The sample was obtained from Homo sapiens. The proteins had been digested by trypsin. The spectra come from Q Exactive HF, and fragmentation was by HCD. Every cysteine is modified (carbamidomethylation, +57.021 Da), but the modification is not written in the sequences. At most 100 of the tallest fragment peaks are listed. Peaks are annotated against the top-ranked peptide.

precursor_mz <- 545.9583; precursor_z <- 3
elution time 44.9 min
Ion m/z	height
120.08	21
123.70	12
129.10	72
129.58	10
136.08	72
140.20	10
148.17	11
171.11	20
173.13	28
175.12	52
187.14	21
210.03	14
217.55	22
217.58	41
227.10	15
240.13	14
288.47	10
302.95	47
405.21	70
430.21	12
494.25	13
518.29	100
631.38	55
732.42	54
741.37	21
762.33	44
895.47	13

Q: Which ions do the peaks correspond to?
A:
ion	m/z
y1 +R	175.12
y3 +TE	405.21
y4 +L	518.29
y5 +L	631.38
y6 +T	732.42
y7 +Y	895.47
b2^2+ +KE	129.58
b6	741.37
b2-H2O	240.13
b8-H2O^2+	494.25
EP internal	227.10
imm. Y	136.08

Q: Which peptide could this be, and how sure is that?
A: KEKEPEYTLLTER
Confidence: very high

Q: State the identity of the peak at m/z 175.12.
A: m/z 175.12: y1, the last residue (R), charge 1+.

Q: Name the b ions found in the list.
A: b2 and b6.

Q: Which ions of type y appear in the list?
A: y1, y3, y4, y5, y6 and y7.

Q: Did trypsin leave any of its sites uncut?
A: 2, after K1 and K3.